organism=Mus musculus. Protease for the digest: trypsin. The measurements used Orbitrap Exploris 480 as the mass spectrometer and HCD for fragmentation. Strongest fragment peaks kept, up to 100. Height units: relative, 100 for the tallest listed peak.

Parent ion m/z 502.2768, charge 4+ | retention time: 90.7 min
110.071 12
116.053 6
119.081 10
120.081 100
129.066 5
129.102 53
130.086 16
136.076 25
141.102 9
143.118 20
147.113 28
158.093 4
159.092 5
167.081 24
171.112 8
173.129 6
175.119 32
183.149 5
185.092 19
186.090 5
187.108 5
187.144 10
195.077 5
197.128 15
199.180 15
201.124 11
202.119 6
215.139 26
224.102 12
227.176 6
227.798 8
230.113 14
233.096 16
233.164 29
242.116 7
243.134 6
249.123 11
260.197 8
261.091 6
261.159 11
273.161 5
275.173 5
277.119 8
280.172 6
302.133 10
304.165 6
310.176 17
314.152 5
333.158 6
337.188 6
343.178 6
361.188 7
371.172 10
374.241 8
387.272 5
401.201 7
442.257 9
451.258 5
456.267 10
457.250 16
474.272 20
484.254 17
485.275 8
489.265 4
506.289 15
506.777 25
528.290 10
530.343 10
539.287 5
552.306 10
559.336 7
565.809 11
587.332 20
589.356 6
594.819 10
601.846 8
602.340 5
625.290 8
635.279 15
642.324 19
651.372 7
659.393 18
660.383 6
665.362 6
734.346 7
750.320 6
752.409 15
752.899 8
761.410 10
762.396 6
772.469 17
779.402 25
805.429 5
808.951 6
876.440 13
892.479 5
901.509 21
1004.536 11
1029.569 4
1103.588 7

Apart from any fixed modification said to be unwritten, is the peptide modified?
No modifications to list.

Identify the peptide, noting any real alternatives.
LFEISDVVVKDSGKDVGAK
Est. probability: 99%
Also possible: none found

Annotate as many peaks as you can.
Imm-F = 120.081, y1-H2O = 129.102, y1-NH3 = 130.086, y1 = 147.113, y2-NH3 = 201.124, a2 = 233.164, b2 = 261.159, y3 = 275.173, internal SDV = 302.133, y4 = 374.241, internal SDVV = 401.201, b4-H2O = 485.275, y5 = 489.265, y11++ = 552.306, y12++ = 601.846, y13++ = 651.372, y15++ = 752.409, y8 = 761.410, y16++ = 808.951, y9 = 876.440, y10 = 1004.536, y11 = 1103.588

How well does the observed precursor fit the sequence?
Computed m/z 502.2756, giving +2.5 ppm error.

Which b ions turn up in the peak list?
b2.

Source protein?
Phenylalanine--tRNA ligase beta subunit (Farsb, Q9WUA2), residues 474 to 492.